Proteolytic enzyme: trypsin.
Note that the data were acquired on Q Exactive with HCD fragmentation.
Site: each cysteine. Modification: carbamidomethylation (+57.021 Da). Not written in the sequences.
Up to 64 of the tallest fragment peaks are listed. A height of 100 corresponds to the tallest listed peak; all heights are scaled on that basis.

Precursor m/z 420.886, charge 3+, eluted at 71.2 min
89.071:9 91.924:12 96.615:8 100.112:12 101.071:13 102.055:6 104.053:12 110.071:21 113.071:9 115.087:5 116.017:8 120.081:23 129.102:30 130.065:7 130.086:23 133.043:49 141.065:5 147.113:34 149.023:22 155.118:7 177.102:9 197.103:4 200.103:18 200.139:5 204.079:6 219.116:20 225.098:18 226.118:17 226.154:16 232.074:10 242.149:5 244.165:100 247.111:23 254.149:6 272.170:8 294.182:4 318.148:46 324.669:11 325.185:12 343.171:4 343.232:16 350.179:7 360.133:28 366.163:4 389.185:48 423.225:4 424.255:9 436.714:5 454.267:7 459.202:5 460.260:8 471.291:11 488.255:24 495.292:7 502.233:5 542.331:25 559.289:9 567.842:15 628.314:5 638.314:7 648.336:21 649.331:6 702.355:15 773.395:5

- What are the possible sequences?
  M(+15.99)VAAVACAQVPK, confident, 99%

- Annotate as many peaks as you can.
  - imm. Q, 101.071
- imm. M, 104.053
- y1-H2O, 129.102
- y1-NH3, 130.086
- imm. C(cam), 133.043
- y1, 147.113
- int AQ, 200.103
- int AC-CO, 204.079
- a2, 219.116
- y2-H2O, 226.154
- int AC, 232.074
- int VAA, 242.149
- y2, 244.165
- b2, 247.111
- b3-CH4SO, 254.149
- b3, 318.148
- b4-CH4SO, 325.185
- y6-NH3^2, 343.171
- y3, 343.232
- int CAQ, 360.133
- b4, 389.185
- b5-CH4SO, 424.255
- y4-NH3, 454.267
- int CAQV, 459.202
- a5, 460.260
- y4, 471.291
- b5, 488.255
- b6-CH4SO, 495.292
- y5, 542.331
- b6, 559.289
- y6, 702.355
- y7, 773.395

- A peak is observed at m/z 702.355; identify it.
  Identity of m/z 702.355: y6 - the last 6 residues (CAQVPK), charge 1+.

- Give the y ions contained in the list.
  y1, y2, y3, y4, y5, y6 and y7.

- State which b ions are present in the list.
  b2, b3, b4, b5 and b6.

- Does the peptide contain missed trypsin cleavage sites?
  None.